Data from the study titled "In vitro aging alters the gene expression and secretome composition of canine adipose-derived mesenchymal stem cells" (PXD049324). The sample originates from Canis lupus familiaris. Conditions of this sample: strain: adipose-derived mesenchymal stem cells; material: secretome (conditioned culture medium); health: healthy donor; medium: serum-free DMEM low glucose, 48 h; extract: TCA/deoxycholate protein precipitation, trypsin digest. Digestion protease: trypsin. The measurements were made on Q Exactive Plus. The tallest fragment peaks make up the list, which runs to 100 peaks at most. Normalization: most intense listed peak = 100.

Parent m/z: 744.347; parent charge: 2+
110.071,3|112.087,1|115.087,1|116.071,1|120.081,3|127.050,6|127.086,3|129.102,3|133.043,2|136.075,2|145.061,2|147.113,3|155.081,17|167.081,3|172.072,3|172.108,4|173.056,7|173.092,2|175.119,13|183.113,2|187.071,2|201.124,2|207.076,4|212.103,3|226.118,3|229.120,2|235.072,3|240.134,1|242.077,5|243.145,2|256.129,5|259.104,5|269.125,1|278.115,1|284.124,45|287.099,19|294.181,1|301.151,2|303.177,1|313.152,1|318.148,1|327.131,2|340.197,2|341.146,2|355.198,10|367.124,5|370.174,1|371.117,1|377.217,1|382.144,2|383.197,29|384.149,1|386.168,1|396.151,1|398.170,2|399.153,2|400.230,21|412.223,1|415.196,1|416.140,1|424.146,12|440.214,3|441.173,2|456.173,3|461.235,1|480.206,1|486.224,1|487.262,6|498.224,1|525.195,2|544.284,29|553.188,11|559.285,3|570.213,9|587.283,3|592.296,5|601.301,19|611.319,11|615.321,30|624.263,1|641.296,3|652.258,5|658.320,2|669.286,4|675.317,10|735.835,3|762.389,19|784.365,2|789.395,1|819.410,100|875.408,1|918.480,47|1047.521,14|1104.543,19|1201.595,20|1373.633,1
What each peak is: 175.119 [y1 +R] | 303.177 [y3 +GA] | 400.230 [y4 +P] | 487.262 [y5 +S] | 544.284 [y6 +G] | 615.321 [y7 +A] | 762.389 [y8 +F] | 819.410 [y9 +G] | 918.480 [y10 +V] | 1047.521 [y11 +E] | 1104.543 [y12 +G] | 1201.595 [y13 +P] | 601.301 [y13(2+)] | 658.320 [y14(2+) +N] | 173.056 [b2 +N[+0.9840]G] | 287.099 [b3 +N] | 384.149 [b4 +P] | 441.173 [b5 +G] | 570.213 [b6 +E] | 669.286 [b7 +V] | 592.296 [y13-18(2+)] | 367.124 [b4-17] | 424.146 [b5-17] | 553.188 [b6-17] | 652.258 [b7-17] | 145.061 [a2] | 259.104 [a3] | 735.835 [parent-17(2+)] | 127.086 [PG-28 internal] | 155.081 [PG internal] | 172.072 [GN internal] | 187.071 [GE internal] | 201.124 [EV-28 internal] | 212.103 [NP internal] | 226.118 [PGA internal] | 229.120 [EV internal] | 269.125 [GNP internal] | 284.124 [PGE internal] | 313.152 [AGSP internal] | 440.214 [PGEVG internal] | 587.283 [PGEVGF internal] | 112.087 [imm. R-17] | 120.081 [imm. F]
Top candidate: N[+0.9840]GNPGEVGFAGSPGAR
Reliability: fair
Other possibilities: NGN[+0.9840]PGEVGFAGSPGAR (speculative)
Protein's organism: Canis lupus; Precursor neutral mass: 1486.679 Da